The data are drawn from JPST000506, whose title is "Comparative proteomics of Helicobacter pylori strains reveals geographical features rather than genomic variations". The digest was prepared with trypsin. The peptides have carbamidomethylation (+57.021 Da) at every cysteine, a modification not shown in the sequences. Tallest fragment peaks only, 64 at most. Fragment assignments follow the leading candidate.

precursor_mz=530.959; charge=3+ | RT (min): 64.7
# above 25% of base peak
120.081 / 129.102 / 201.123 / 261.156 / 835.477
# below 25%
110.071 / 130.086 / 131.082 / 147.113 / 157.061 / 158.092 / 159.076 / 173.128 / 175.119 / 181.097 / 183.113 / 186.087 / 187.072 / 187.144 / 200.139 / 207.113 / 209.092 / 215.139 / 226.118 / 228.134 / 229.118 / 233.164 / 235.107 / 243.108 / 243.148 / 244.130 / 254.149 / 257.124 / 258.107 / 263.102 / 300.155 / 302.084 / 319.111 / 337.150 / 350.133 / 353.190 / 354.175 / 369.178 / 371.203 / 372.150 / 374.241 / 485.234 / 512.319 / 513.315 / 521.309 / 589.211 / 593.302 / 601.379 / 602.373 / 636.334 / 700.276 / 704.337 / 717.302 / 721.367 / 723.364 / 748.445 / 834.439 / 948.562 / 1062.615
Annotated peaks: 120.081 = Imm-F, 131.082 = a(2), 158.092 = y(1)-NH3, 159.076 = b(2), 175.119 = y(1), 200.139 = y(3)-NH3(2+), 254.149 = b(3)-H2O, 257.124 = internal AAN, 258.107 = internal DAA, 300.155 = internal LDA, 369.178 = b(4)-H2O, 372.150 = internal DAAN, 513.315 = y(4)-NH3, 601.379 = y(5), 748.445 = y(6), 835.477 = y(7), 948.562 = y(8), 1062.615 = y(9)
Peptide candidates: {"ASLDAANLSFANIKR": 0.99}
Molecular formula: C69H115N21O22
Cleavages seen: 7 of 14
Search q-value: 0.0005
Neutral mass: 1589.855 Da
Order not fixed by the main ion series: A1-S2, L3-A6, A11-K14